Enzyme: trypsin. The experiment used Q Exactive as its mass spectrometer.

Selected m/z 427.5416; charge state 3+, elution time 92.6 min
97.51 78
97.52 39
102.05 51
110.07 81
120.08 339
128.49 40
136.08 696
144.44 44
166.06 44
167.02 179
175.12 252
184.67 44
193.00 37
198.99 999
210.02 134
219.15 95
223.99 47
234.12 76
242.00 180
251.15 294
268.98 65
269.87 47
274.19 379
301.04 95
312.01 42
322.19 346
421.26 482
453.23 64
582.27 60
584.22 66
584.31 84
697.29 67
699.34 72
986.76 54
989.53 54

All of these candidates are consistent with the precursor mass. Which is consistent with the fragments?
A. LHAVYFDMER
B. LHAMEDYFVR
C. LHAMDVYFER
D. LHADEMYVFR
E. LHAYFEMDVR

LHAMEDYFVR, labeled B.

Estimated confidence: 99%
Identified fragments: 136.08 = imm Y, 421.26 = y3, 274.19 = y2, 322.19 = b3, 120.08 = imm F, 251.15 = b2, 175.12 = y1, 584.31 = y4, 110.07 = imm H, 699.34 = y5, 697.29 = b6, 453.23 = b4, 582.27 = b5, 102.05 = imm E